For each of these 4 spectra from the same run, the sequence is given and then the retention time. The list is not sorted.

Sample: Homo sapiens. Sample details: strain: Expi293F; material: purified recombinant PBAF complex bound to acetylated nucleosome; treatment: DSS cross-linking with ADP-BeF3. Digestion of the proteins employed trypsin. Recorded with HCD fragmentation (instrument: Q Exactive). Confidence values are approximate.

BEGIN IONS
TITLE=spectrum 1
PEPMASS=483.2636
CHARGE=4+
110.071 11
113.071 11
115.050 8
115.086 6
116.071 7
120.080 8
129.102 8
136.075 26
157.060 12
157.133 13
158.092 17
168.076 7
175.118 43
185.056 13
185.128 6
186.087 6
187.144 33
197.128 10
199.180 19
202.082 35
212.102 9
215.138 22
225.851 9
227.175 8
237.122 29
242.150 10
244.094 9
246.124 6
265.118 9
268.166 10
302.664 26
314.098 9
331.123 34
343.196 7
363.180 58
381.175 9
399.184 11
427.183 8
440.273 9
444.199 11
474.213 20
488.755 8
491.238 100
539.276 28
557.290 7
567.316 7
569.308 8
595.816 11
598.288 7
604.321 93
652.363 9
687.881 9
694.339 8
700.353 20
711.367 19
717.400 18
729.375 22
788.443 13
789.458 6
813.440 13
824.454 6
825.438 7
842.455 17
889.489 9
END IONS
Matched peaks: y1-NH3 (158.092); y1 (175.118); b2 (242.150); y4++ (246.124); y5++ (302.664); SNE internal (331.123); y3 (363.180); y4-NH3 (474.213); y4 (491.238); y5 (604.321); y6 (717.400); y7 (788.443); y8 (889.489)
Plausible peptides:
  LQDKSNEILTAIIQGMR 99%
RT: 96.9 min

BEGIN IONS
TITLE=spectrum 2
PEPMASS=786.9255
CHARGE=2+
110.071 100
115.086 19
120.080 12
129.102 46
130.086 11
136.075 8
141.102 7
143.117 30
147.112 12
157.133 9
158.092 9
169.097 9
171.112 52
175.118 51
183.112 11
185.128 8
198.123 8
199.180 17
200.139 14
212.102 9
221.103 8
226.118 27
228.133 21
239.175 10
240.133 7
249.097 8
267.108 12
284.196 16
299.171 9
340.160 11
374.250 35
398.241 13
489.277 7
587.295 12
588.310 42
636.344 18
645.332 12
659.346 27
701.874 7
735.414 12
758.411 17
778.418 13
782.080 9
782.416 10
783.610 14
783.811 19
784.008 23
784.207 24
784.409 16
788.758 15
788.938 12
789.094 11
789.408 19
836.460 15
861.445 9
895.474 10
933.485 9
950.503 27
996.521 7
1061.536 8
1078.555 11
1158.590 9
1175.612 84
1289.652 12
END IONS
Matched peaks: immonium F (120.080); a2 (143.117); AL-CO internal (157.133); y1-NH3 (158.092); b2 (171.112); y1 (175.118); AL internal (185.128); PQ-CO internal (198.123); AK internal (200.139); NP internal (212.102); PQ internal (226.118); LN internal (228.133); b3 (284.196); ALN internal (299.171); NPQ internal (340.160); y3 (374.250); b4 (398.241); y4 (489.277); y10++ (588.310); y5 (636.344); y11++ (645.332); y12++ (701.874); y6 (735.414); precursor-NH3++ (778.418); y7 (836.460); y8 (950.503); y9-NH3 (1061.536); y9 (1078.555); y10-NH3 (1158.590); y10 (1175.612); y11 (1289.652)
Plausible peptides:
  VALNPQNTVFDAKR 99%
RT: 42.2 min

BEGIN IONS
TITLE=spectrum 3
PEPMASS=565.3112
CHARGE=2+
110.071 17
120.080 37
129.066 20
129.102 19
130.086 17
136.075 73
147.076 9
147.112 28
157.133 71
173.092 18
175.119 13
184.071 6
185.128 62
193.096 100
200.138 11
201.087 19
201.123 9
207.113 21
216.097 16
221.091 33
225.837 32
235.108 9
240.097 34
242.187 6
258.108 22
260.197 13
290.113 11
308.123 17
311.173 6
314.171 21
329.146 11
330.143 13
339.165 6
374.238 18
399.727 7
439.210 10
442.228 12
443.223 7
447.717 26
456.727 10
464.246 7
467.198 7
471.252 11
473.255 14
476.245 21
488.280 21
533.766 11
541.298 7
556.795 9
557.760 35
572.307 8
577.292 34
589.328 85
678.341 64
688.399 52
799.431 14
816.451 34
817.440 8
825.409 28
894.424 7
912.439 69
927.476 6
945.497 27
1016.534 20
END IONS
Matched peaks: y1-H2O (129.102); y1-NH3 (130.086); y1 (147.112); a2 (157.133); b2 (185.128); y2-H2O (242.187); y2 (260.197); b3 (314.171); AEQ internal (329.146); TNN internal (330.143); y3 (374.238); y7-H2O++ (399.727); b4 (442.228); QVTN internal (443.223); y8-H2O++ (464.246); y4-NH3 (471.252); y8++ (473.255); y4 (488.280); b5 (541.298); precursor-NH3++ (556.795); y5-NH3 (572.307); y5 (589.328); y6 (688.399); y7-NH3 (799.431); y7 (816.451); y8 (945.497); y9 (1016.534)
Plausible peptides:
  LAEQVTNNLK 99%
RT: 29.5 min

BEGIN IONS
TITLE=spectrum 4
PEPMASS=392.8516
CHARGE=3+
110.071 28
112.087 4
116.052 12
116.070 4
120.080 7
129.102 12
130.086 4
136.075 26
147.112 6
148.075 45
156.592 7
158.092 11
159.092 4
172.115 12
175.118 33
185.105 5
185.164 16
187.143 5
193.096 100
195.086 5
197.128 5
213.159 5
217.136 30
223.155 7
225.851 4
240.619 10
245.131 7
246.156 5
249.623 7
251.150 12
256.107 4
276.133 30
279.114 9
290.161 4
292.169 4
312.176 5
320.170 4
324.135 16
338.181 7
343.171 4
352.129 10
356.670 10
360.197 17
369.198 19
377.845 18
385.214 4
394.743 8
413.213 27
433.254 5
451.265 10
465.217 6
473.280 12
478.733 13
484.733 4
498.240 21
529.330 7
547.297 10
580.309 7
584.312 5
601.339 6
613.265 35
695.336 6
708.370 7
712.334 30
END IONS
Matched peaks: immonium H (110.071); immonium R-NH3 (112.087); immonium Y (136.075); y2++ (156.592); y1-NH3 (158.092); y1 (175.118); y3++ (185.105); IV-CO internal (185.164); a1 (193.096); GH internal (195.086); IV internal (213.159); MI-CO internal (217.136); y4-H2O++ (240.619); MI internal (245.131); y4++ (249.623); y2 (312.176); a2 (324.135); b2 (352.129); y6++ (356.670); y3 (369.198); y7++ (413.213); b3 (465.217); y8++ (478.733); y4 (498.240); y5 (613.265); y6 (712.334)
Plausible peptides:
  (+57.02)-YMIVDEGHR 85%
  something else 15%
RT: 29.6 min